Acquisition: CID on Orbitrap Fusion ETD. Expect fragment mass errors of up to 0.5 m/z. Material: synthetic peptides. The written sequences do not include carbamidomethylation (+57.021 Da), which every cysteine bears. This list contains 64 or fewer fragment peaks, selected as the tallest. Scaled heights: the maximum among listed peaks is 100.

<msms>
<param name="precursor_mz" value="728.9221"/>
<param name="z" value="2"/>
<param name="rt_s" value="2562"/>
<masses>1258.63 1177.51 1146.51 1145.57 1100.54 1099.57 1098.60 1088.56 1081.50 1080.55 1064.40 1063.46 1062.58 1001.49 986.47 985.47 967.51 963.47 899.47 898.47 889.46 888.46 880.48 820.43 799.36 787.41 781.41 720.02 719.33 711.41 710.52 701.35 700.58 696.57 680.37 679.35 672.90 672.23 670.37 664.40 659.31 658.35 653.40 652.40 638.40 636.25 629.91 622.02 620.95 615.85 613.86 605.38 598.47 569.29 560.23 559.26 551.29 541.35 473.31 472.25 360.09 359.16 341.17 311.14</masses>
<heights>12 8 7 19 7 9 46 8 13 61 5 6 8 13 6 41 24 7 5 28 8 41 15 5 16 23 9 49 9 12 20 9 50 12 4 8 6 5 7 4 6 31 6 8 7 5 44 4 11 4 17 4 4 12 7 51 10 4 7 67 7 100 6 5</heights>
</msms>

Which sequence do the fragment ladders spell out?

A precursor at m/z 728.9221 with charge 2+ means a neutral mass of 1455.830 Da.

y ions, from the C-terminus, starting at water plus a proton (19.018):
y? 359.16: +340.14 = a gap that this step does not resolve
y? 472.25: +113.09 = L/I
y? 559.26: +87.01 = S
y? 658.35: +99.09 = V
y? 787.41: +129.06 = E
y? 888.46: +101.05 = T
y? 1001.49: +113.03 = L/I
y? 1088.56: +87.07 = S
y? 1145.57: +57.01 = G
y? 1258.63: +113.06 = L/I
The whole peptide (MH+) lies 198.21 above the last y ion, matching a gap that could be P + T, or V + V

b ions: N-terminus first, starting mass one proton (1.007):
b? 569.29: +568.28 = a gap that this step does not resolve
b? 670.37: +101.08 = T
b? 799.36: +128.99 = E
b? 898.47: +99.11 = V
b? 985.47: +87.00 = S
b? 1098.60: +113.13 = L/I
Whole peptide (MH+, less water) minus the last b ion: 340.23 = a gap that this step does not resolve

From these steps alone: [198.21 Da]LGSLTEVSL[340.14 Da]. L is written for L/I.

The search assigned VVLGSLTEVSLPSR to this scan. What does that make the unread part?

198.21 Da is VV, whose residues add up to 198.137.
340.14 Da is PSR, whose residues add up to 340.186.
Whole peptide: calculated 1455.830 Da, measured 1455.830.

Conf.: 0.99
Identified fragments:
y3 359.16
y3 isotope 360.09
y4 472.25
y4 isotope 473.31
b6-H2O 551.29
y5 559.26
y5 isotope 560.23
b6 569.29
y12-H2O(2+) 620.95
y12(2+) 629.91
b7-H2O 652.40
y6 658.35
y6 isotope 659.31
b7 670.37
y13(2+) 679.35
p-H2O(2+) 720.02
b8-H2O 781.41
y7 787.41
b8 799.36
b9-H2O 880.48
y8 888.46
y8 isotope 889.46
b9 898.47
b9 isotope 899.47
b10-H2O 967.51
b10 985.47
b10 isotope 986.47
y9 1001.49
b11-H2O 1080.55
b11-H2O isotope 1081.50
y10 1088.56
b11 1098.60
b11 isotope 1099.57
y11 1145.57
y11 isotope 1146.51
y12 1258.63